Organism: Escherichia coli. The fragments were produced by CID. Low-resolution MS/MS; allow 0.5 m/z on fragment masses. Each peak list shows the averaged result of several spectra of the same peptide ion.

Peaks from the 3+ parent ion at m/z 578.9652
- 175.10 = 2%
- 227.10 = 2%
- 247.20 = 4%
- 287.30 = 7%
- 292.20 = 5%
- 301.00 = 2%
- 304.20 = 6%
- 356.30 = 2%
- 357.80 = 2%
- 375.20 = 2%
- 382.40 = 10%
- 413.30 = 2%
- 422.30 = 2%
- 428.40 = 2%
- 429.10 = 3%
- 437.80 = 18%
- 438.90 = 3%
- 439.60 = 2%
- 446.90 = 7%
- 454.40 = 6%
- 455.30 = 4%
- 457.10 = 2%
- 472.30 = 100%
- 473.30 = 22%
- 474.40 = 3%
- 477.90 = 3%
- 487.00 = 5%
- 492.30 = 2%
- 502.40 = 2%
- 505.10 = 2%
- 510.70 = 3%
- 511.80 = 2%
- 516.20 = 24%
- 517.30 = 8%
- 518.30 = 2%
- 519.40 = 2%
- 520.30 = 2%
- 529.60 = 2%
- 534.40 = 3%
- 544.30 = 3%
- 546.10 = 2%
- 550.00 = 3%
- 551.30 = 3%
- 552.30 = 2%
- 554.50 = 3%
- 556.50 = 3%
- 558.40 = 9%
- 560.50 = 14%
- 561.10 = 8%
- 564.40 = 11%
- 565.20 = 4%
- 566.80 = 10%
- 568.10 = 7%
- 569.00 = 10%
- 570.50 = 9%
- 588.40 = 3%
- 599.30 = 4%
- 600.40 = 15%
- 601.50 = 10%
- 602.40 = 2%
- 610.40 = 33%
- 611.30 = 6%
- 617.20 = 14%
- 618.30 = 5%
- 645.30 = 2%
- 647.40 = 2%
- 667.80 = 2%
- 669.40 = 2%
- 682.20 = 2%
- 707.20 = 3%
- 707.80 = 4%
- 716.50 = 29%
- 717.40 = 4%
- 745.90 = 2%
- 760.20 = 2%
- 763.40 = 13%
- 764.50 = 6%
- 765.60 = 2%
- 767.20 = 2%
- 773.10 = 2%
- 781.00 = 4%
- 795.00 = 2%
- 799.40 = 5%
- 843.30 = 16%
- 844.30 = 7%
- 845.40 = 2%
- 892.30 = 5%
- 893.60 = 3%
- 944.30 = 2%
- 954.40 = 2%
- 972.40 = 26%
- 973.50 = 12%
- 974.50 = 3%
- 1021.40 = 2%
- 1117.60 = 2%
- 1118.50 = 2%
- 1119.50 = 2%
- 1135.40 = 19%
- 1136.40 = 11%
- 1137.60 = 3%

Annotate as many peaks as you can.
472.30 -> y4; 600.40 -> y5; 763.40 -> y6; 382.40 -> y6^2; 892.30 -> y7; 446.90 -> y7^2; 1021.40 -> y8; 1118.50 -> y9; 610.40 -> y10^2; 716.50 -> y12^2; 304.20 -> b2; 516.20 -> b4; 617.20 -> b5; 843.30 -> b7; 972.40 -> b8; 1135.40 -> b9; 781.00 -> b13^2; 437.80 -> y7-H2O^2; 473.30 -> y4 isotope; 517.30 -> b4 isotope; 618.30 -> b5 isotope; 764.50 -> y6 isotope; 844.30 -> b7 isotope; 973.50 -> b8 isotope; 1119.50 -> y9 isotope; 1136.40 -> b9 isotope

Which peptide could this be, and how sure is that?
1. FRPDTPEEYKPTVR (0.99)

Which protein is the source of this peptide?
Glutathione S-transferase GstA (gstA, P0A9D2), residues 113 to 126.

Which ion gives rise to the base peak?
That peak, m/z 472.30, is y4: the last 4 residues (PTVR), charge 1+.